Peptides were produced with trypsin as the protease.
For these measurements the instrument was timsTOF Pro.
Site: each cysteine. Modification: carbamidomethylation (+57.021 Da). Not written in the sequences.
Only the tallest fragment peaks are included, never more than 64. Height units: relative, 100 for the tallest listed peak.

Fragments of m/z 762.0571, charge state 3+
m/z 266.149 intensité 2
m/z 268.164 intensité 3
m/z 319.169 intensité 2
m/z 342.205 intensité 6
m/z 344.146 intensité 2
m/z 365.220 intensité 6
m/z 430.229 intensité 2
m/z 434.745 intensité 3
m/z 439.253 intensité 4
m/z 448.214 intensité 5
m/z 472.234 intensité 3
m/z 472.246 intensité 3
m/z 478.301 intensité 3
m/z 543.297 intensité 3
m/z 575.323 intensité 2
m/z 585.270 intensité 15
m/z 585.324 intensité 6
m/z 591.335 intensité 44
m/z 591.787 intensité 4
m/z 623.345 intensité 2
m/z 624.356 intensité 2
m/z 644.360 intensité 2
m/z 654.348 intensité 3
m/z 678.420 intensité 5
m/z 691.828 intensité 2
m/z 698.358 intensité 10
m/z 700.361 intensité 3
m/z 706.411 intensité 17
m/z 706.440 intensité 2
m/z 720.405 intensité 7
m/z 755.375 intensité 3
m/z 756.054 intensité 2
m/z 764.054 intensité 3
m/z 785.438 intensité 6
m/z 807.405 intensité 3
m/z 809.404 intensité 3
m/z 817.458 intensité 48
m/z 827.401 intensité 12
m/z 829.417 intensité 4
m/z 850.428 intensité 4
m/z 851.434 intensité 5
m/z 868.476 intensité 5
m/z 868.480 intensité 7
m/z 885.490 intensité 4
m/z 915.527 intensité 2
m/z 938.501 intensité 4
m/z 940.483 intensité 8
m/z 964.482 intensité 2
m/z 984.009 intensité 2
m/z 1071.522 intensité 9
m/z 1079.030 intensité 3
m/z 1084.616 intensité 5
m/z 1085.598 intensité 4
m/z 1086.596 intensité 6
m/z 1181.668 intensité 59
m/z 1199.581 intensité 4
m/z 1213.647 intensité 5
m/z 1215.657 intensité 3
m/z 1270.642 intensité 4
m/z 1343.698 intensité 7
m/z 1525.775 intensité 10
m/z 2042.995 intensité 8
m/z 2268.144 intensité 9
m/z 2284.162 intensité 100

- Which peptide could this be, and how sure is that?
  KLDDLSITQAQMLELHEGSR - very high, 99%

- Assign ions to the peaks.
  2284.162 parent | 585.270 y5 | 827.401 y7 | 698.358 y6 | 1071.522 y9 | 2042.995 y18 | 940.483 y8 | 585.324 b5 | 785.438 b7 | 868.476 b8-H2O | 1213.647 b11 | 448.214 y4 | 1270.642 y11 | 1199.581 y10 | 591.787 y10-NH3++ | 850.428 y15++ | 1085.598 b10 | 434.745 b8-H2O++ | 472.246 b4 | 654.348 b6-H2O | 543.297 b10++ | 809.404 y7-H2O | 430.229 int(SITQ) | 319.169 y3 | 756.054 parent-H2O+++ | 964.482 y17++ | 344.146 int(LDD)

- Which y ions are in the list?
  y3, y4, y5, y6, y7, y8, y9, y10, y11, y15, y17 and y18.

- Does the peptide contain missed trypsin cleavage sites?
  Yes; the enzyme missed 1, after K1.